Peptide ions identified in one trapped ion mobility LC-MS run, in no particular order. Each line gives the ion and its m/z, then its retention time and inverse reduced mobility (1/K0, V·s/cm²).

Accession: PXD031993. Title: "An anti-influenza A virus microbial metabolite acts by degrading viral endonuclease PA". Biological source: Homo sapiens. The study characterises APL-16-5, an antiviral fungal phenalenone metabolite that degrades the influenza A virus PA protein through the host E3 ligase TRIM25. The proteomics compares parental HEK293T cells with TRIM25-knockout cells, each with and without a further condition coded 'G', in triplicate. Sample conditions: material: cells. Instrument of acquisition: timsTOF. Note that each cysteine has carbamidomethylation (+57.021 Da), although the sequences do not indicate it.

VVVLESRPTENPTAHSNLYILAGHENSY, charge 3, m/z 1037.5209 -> 1/K0 1.092, RT 50.3 min
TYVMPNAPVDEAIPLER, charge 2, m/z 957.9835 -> 1/K0 1.161, RT 62.2 min
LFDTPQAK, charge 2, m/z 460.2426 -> 1/K0 0.800, RT 22.1 min
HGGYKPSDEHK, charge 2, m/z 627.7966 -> 1/K0 0.912, RT 2.1 min
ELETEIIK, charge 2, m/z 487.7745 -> 1/K0 0.842, RT 32.7 min
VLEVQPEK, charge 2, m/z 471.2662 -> 1/K0 0.807, RT 17.1 min
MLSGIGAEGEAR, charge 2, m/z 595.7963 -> 1/K0 0.916, RT 25.2 min
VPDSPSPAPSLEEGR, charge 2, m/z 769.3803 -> 1/K0 0.986, RT 27.7 min
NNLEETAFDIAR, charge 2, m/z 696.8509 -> 1/K0 0.979, RT 52.3 min
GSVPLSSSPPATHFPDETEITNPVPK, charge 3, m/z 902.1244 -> 1/K0 1.012, RT 52.3 min
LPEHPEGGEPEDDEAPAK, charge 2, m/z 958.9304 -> 1/K0 1.104, RT 13.4 min
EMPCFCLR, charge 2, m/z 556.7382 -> 1/K0 0.859, RT 47.2 min
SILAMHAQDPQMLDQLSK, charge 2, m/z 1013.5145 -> 1/K0 1.216, RT 52.9 min
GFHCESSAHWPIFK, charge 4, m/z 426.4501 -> 1/K0 0.788, RT 39.7 min
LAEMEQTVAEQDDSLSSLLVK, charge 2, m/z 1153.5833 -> 1/K0 1.282, RT 70.5 min
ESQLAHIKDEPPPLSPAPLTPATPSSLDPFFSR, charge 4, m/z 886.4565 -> 1/K0 0.937, RT 74.2 min
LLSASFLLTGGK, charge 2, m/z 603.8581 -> 1/K0 0.945, RT 67.2 min
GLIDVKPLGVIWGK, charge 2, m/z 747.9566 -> 1/K0 1.057, RT 72.3 min